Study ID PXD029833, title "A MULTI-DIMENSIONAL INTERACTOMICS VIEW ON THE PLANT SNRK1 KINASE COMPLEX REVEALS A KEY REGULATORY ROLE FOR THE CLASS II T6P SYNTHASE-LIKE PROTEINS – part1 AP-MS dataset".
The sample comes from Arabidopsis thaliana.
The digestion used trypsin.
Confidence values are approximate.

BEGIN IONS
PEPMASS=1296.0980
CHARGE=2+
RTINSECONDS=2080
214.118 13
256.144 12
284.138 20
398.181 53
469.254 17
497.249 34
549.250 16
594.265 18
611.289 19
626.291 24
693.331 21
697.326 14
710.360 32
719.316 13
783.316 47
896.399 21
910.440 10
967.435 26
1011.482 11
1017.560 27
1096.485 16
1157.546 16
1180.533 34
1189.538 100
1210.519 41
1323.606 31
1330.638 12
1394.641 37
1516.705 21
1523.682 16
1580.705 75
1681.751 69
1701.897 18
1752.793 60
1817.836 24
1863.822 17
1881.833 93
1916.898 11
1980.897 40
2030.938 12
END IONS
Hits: {"VNPWNVEATGEALNEALSM[Oxidation]SDAEK": "99%"}
PTMs: oxidation on M19 | Chemical formula: C109H171N29O42S | Monoisotopic mass: 2590.1857 Da | Matched intensity: 96% | Source protein: Probable alpha,alpha-trehalose-phosphate synthase [UDP-forming] 7 (TPS7, Q9LMI0) | Protein positions: 488-511 | Protein's organism: Arabidopsis thaliana | Observed mass: 2590.181 Da | Order not fixed by the main ion series: V1-N2, P3-W4, S18-M19, S20-K24
Explained peaks: y22++ = 1189.54 | y18 = 1881.83 | y15 = 1580.71 | y16 = 1681.75 | y17 = 1752.79 | int(NPW) = 398.18 | y7 = 783.32 | y11 = 1210.52 | y19 = 1980.90 | y13 = 1394.64 | b4 = 497.25 | b11-NH3 = 1180.53 | b6 = 710.36 | y12 = 1323.61 | y9 = 967.44 | int(PWNVE) = 626.29 | y18-CH4SO = 1817.84 | y8 = 896.40 | y15-CH4SO = 1516.71 | b6-NH3 = 693.33 | int(PW) = 284.14 | b5 = 611.29 | b5-NH3 = 594.27 | y18-H2O = 1863.82 | a4 = 469.25 | y22-CH4SO++ = 1157.55 | y5 = 549.25 | y10 = 1096.49 | y14 = 1523.68 | int(PWNVEA) = 697.33 | b2 = 214.12 | y7-CH4SO = 719.32 | int(PW-CO) = 256.14 | y13-CH4SO = 1330.64 | y20-CH4SO = 2030.94 | b9 = 1011.48 | y19-CH4SO = 1916.90 | b8 = 910.44